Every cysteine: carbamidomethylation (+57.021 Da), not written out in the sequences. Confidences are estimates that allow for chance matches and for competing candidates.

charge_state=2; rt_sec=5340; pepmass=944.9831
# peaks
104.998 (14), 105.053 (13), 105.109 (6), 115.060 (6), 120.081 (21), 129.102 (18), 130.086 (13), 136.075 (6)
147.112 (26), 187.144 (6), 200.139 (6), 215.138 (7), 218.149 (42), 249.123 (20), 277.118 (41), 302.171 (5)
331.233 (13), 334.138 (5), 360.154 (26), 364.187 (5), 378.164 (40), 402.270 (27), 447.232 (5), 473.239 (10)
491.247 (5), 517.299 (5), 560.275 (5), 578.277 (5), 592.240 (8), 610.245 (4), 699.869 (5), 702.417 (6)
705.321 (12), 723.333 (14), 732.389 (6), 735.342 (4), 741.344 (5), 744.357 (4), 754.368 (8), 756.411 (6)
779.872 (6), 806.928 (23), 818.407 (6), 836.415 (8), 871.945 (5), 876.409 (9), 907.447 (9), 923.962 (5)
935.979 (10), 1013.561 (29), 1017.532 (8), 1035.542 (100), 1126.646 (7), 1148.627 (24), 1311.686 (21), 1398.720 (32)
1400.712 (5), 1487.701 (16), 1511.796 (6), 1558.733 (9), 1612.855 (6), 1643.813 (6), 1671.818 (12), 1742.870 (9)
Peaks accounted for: no assignments
Best candidate: none found
Neutral mass: 1887.952 Da

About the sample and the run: The sample analysed here came from Marchantia polymorpha. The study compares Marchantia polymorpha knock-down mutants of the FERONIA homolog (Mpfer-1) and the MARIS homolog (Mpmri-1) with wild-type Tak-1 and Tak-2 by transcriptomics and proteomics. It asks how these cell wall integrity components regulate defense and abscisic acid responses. Sample conditions: run type: fraction series; material: thallus with rhizoids; pooled conditions: Tak-1, Tak-2, Mpfer-1, Mpmri-1; extract: strong cation exchange fractionation; fraction: SCX fraction 7. For digestion, trypsin was used. Mass spectrometer Q Exactive Plus, fragmentation HCD.